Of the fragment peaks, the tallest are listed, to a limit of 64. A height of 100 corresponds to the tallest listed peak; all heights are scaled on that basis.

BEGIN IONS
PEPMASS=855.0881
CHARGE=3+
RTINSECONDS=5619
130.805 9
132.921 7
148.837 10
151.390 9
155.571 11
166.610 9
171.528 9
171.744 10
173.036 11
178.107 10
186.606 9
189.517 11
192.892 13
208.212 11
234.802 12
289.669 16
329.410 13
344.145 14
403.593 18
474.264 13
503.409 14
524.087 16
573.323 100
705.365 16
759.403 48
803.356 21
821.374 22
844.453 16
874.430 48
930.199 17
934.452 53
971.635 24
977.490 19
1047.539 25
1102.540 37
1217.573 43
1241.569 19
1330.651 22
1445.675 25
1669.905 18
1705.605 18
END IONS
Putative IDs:
#1 ITEYADQLLADLDDLDWPESLK, probability 90%
Molecular formula: C115H175N25O41
Monoisotopic mass: 2562.2377 Da
Explained intensity: 54%
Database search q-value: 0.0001
Observed mass: 2562.242 Da
Ions assigned:
y5	573.32
y6	759.40
y7	874.43
y9	1102.54
y10	1217.57
y11	1330.65
y12	1445.68
b7	821.37
b8	934.45
b9	1047.54
b7-H2O	803.36
int. DLD	344.15

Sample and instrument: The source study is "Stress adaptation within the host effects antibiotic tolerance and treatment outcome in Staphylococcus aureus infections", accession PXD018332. The analysed material came from Staphylococcus aureus. The study asks how host-mediated stress (acidic pH, neutrophils, murine abscesses) and antibiotic treatment promote antibiotic-tolerant persisters in Staphylococcus aureus. Proteomics of insoluble protein fractions was used to link protein aggregation with dormancy and regrowth. Insoluble protein fraction digested with trypsin by microwave-assisted digestion (60°C, 30 min), dried, dissolved in 0.1% formic acid; nanoAcquity UPLC coupled to Q Exactive, HCD fragmentation. Sample conditions: extract: insoluble protein fraction, trypsin digest. Proteolysis: trypsin. Instrument: Q Exactive.